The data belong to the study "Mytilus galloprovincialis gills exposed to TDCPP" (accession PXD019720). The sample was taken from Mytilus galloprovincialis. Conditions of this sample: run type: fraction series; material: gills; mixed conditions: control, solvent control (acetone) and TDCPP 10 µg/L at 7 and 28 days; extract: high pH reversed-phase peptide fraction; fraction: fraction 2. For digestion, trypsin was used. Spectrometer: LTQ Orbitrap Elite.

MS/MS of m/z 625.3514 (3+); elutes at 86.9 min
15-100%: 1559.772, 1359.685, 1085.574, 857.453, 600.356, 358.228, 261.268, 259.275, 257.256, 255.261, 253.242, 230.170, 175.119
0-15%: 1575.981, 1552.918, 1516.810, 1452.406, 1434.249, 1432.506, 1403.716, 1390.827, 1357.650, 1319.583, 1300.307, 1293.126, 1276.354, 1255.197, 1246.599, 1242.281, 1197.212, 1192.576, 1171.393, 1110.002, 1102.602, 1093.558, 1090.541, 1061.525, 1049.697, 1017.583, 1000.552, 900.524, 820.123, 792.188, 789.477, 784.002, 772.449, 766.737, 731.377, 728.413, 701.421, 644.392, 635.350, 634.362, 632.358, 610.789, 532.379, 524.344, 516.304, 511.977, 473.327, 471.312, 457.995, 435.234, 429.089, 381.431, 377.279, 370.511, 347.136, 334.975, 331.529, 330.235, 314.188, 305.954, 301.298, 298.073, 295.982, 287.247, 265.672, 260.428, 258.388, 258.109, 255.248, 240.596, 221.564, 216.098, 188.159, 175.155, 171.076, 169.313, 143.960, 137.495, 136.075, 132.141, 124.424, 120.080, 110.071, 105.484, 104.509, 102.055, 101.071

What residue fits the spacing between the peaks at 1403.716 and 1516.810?
The spacing comes out at 113.094. That corresponds to leucine or isoleucine (L/I), residue mass 113.084.

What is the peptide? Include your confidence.
1) (tmt)-QIEQELDQEK(tmt)R (prob. 99%)

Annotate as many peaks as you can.
* 101.071 = Imm-Q
* 102.055 = Imm-E
* 175.119 = y_1
* 230.170 = tag ion
* 330.235 = a_1
* 358.228 = b_1
* 471.312 = b_2
* 532.379 = y_2
* 600.356 = b_3
* 644.392 = y_3-NH3
* 728.413 = b_4
* 772.449 = y_4-NH3
* 789.477 = y_4
* 857.453 = b_5
* 1000.552 = y_6-NH3
* 1017.583 = y_6
* 1085.574 = b_7
* 1403.716 = y_9
* 1516.810 = y_10